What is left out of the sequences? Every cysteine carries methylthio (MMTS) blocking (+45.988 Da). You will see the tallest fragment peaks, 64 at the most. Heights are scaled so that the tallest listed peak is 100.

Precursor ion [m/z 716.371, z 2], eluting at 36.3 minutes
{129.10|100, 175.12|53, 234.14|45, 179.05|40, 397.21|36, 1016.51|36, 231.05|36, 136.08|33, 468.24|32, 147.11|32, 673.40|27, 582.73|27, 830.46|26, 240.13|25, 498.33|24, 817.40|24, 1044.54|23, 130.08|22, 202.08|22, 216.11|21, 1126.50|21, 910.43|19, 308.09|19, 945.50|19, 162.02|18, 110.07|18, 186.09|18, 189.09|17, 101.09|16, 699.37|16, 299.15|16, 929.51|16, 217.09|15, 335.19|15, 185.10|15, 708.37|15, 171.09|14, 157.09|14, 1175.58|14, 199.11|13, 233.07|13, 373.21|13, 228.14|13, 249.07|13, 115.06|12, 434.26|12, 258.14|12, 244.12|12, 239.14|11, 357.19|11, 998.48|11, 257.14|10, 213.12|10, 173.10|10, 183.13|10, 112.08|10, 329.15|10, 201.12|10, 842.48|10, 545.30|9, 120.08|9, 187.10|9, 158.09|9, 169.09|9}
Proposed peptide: KQDETPALDVTSK, 90%
Modifications: none
Molecular formula: C60H102N16O24
Monoisotopic mass: 1430.7253 Da
Matched intensity: 22%
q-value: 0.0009
Measured neutral mass: 1430.727 Da
Fragment annotation: y1 = 147.11 | y2 = 234.14 | y3 = 335.19 | y4 = 434.26 | y8 = 830.46 | y11 = 1175.58 | b9 = 998.48 | y1-H2O = 129.10 | b2-NH3 = 240.13

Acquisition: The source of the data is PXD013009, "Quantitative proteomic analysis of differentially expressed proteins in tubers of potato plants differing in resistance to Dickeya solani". Sample source (organism): Solanum tuberosum. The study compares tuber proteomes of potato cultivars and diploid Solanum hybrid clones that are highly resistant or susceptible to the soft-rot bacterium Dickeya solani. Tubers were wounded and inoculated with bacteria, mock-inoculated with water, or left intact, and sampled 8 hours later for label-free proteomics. Conditions of this sample: material: tuber tissue. The protease used was trypsin. MS used: Q Exactive.